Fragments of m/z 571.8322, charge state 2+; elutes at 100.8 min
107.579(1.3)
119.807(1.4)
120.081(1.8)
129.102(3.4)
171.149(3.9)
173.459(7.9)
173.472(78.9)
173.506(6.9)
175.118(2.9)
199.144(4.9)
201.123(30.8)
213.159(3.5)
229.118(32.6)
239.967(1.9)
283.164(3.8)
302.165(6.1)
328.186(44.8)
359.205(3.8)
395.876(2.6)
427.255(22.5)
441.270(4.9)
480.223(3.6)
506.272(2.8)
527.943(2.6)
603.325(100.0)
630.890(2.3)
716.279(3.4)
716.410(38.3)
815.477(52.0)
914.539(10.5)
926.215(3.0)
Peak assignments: 175.118: y_1 | 359.205: y_3 | 506.272: y_4 | 603.325: y_5 | 302.165: y_5++ | 716.410: y_6 | 815.477: y_7 | 914.539: y_8 | 229.118: b_2 | 328.186: b_3 | 427.255: b_4 | 201.123: a_2 | 171.149: int(VV-CO) | 199.144: int(VV) | 213.159: int(LV) | 120.081: imm. F
Suggested sequence: DLVVLPFPSR [0.99]
Elemental formula: C54H87N13O14 | Monoisotopic mass: 1141.6495 Da | Precursor mass error: +0.3 ppm | Share of listed intensity explained: 74% | Backbone bonds with an ion: 7 of 9 | Order not fixed by the main ion series: D1-L2, P8-S9

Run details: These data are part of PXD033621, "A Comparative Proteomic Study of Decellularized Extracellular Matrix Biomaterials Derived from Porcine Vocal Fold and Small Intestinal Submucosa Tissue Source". Material from Sus scrofa was analysed. Recorded for this sample: material: vocal fold; treatment: native (not decellularized). Enzyme: trypsin. Analysis was carried out on Orbitrap Fusion.